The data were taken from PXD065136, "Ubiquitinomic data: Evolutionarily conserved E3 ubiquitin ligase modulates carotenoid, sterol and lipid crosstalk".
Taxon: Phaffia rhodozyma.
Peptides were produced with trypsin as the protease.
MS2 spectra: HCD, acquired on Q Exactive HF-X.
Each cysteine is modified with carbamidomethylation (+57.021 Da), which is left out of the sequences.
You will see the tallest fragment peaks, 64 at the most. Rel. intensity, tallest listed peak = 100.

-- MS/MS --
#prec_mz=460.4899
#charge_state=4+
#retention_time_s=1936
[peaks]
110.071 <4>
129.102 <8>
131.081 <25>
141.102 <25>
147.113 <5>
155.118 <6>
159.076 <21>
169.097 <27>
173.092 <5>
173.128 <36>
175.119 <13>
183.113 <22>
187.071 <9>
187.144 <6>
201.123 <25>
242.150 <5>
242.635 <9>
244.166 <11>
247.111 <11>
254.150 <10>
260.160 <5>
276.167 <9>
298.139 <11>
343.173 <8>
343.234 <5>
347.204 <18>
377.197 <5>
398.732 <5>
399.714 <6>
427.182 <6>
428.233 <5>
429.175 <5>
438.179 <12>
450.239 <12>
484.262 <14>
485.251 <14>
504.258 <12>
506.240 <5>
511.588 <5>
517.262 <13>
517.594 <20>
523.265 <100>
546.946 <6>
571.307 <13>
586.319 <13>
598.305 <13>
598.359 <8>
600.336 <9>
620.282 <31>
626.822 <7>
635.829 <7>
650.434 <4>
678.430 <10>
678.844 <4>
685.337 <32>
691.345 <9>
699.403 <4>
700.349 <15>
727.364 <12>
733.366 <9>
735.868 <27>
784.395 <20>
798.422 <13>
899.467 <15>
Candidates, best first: {"LSAPAEEK[GG]TLSNHATR": "99%"}
Modified residues: a diglycine remnant of ubiquitin on K8
Elemental formula: C76H127N25O28
Mass error: +1.2 ppm
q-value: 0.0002
Protein's organism: Phaffia rhodozyma
Order not fixed by the main ion series: L1-S2
Explained peaks: 110.07 is imm H, 131.08 is internal SA-CO, 141.10 is internal AP-CO, 159.08 is internal SA, 169.10 is internal AP, 173.09 is internal AT, 173.13 is a2, 175.12 is y1, 183.11 is b2-H2O, 201.12 is b2, 242.64 is y4++, 244.17 is a3, 254.15 is b3-H2O, 276.17 is y2, 298.14 is internal PAE, 343.17 is y6++, 347.20 is y3, 399.71 is y7++, 427.18 is internal PAEE, 450.24 is y8++, 484.26 is y4, 523.27 is y13+++, 546.95 is y14+++, 571.31 is y9++, 586.32 is internal EK[GG]TL, 598.31 is y5, 626.82 is y10-H2O++, 635.83 is y10++, 685.34 is y6, 691.35 is y11-H2O++, 700.35 is y11++, 735.87 is y12++, 784.40 is y13++, 798.42 is y7, 899.47 is y8
Probably mixed in: DAINEAMR, 2+, precursor 460.22. Ions: 187.07 is b2, 377.20 is y3, 506.24 is y4, 620.28 is y5, 733.37 is y6